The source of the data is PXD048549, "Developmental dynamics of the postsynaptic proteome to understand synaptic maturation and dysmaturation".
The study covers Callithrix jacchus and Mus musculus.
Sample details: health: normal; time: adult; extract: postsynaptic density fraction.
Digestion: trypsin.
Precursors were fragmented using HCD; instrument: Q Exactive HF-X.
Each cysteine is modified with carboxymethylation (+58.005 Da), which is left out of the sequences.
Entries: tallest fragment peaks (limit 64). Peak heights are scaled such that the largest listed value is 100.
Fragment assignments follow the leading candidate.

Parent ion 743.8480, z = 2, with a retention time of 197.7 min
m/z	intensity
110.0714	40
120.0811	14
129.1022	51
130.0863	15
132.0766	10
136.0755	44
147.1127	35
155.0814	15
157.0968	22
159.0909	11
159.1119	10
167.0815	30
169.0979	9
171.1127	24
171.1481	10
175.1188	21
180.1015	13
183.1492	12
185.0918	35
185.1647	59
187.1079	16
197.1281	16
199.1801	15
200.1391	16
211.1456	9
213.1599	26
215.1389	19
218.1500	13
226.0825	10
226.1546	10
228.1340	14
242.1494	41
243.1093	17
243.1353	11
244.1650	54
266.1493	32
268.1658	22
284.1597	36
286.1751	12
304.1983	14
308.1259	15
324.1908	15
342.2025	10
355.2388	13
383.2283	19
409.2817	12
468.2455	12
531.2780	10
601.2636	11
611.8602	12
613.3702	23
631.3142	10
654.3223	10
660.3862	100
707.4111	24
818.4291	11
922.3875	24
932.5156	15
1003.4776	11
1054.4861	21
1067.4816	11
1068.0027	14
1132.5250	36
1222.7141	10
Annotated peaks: 129.1022: y1-H2O; 130.0863: y1-NH3; 136.0755: imm(Y); 147.1127: y1; 155.0814: b2-H2O; 159.0909: imm(W); 200.1391: y2-H2O; 218.1500: y2; 268.1658: b3-H2O; 286.1751: b3; 468.2455: y4; 601.2636: y10(2+); 654.3223: y5; 1054.4861: y9
Plausible peptides:
- ATLM[+15.9949]GEDVWSYAK (99%)
PTMs: oxidation on M4; Theoretical neutral mass: 1485.6810 Da; Precursor mass error: +0.3 ppm; Intensity explained: 22%; Peptide ends: one end was not made by the enzyme